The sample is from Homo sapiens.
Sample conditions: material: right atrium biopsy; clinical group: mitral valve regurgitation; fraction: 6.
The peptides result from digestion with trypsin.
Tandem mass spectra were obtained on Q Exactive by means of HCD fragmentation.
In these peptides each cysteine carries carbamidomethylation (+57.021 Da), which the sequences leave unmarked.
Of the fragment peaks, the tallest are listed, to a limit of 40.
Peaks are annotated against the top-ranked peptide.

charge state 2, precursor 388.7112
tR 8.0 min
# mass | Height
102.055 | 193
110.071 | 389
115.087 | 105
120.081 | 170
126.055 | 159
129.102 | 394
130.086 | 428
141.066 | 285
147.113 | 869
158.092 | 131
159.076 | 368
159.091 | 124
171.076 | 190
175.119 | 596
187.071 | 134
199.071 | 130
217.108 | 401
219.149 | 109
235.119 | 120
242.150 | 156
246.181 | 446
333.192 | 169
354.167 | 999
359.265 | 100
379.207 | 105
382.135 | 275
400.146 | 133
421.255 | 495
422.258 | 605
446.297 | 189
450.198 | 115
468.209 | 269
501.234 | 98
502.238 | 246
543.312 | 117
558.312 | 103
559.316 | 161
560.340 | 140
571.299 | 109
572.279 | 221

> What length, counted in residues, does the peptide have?
Number of residues: 7.

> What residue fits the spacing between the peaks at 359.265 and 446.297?
A difference of 87.032 is observed; it matches serine (S), residue mass 87.032.

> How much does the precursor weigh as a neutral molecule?
The expression (m/z − 1.00728) × 2 evaluates to 775.408 Da.

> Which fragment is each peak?
147.113: y1 +K, 246.181: y2 +V, 359.265: y3 +I, 446.297: y4 +S, 560.340: y5 +N, 129.102: y1-H2O, 130.086: y1-NH3, 543.312: y5-NH3, 199.071: b2-H2O, 400.146: b4-H2O, 102.055: a1

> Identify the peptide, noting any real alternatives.
* ESNSIVK, probability 0.99

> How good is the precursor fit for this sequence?
The error is +0.3 ppm, given a calculated m/z of 388.7111.